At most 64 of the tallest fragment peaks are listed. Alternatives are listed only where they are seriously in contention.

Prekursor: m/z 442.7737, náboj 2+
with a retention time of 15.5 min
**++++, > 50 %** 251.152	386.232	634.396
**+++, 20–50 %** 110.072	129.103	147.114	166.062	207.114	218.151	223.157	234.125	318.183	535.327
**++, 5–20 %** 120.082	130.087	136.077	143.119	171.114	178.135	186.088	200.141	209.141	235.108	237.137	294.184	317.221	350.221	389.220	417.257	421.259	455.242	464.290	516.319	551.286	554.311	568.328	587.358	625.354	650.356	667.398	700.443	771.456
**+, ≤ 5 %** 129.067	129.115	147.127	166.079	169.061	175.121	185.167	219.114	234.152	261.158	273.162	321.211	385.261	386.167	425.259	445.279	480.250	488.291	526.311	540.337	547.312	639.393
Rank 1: LHVAFVAK - confident, 99%
Modified residues: none | Formula: C43H69N11O9 | Monoisotopic mass: 883.5280 Da | Bond coverage: 7 of 7 | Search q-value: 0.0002 | Residues whose order the peaks leave open: none
Assignments:
mz,ion
110.07,imm. H
120.08,imm. F
129.10,y1-H2O
130.09,y1-NH3
143.12,internal-VA-CO
147.11,y1
171.11,internal-VA
200.14,y2-H2O
209.14,internal-HV-CO
218.15,y2
219.11,internal-AF
223.16,a2
237.14,internal-HV
251.15,b2
317.22,y3
318.18,internal-VAF
350.22,b3
386.23,y7^2
389.22,internal-AFVA
421.26,b4
455.24,internal-HVAF
464.29,y4
535.33,y5
540.34,a5
568.33,b5
634.40,y6
667.40,b6
771.46,y7

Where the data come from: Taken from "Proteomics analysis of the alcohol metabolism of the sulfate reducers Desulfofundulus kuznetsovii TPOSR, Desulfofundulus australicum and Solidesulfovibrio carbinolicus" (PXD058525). The sample: material: cells; genotype: wild type; treatment: electron donor: ethanol; dose: 20 mM; medium: sulfate basal medium with cobalt and vitamin B12; time: mid-exponential phase. For digestion, trypsin was used. Instrument = Orbitrap Exploris 480; fragmentation = HCD.